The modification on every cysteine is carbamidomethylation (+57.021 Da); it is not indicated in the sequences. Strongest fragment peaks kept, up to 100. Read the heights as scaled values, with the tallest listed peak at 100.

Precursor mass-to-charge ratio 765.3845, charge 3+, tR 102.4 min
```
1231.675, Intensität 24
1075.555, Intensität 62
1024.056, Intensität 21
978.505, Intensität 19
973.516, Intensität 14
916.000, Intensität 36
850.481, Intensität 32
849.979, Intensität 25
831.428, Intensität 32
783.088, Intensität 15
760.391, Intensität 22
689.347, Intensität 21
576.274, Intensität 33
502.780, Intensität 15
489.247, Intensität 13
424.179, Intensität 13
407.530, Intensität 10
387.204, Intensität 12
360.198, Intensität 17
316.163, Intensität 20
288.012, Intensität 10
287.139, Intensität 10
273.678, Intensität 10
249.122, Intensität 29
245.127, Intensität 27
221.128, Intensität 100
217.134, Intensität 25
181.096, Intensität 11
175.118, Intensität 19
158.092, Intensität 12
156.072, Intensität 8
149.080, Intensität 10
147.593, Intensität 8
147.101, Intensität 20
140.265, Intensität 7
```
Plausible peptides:
- SGLGWDLDYIVPFAAISEQGR	90%
Modified residues: none
Formula: C105H156N26O32
Error: -2.7 ppm
Share of listed intensity explained: 40%
Bonds covered: 9 of 20
Taxon: Madurella mycetomatis
Fragment assignments:
158.092 → y1-NH3
175.118 → y1
245.127 → y4++
316.163 → internal PFA
360.198 → y3
387.204 → internal PFAA
489.247 → y4
576.274 → y5
689.347 → y6
760.391 → y7
831.428 → y8
978.505 → y9
1075.555 → y10

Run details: Sample origin: Madurella mycetomatis. Sample details: strain: MM55; material: mycelia; treatment: iron limitation; time: 7 days; medium: iron-deplete yeast nitrogen base with glucose and glutamine, pH 6.5; extract: SDS lysate, FASP tryptic digest. Proteins were cut into peptides with trypsin. Instrument = Q Exactive; fragmentation = HCD.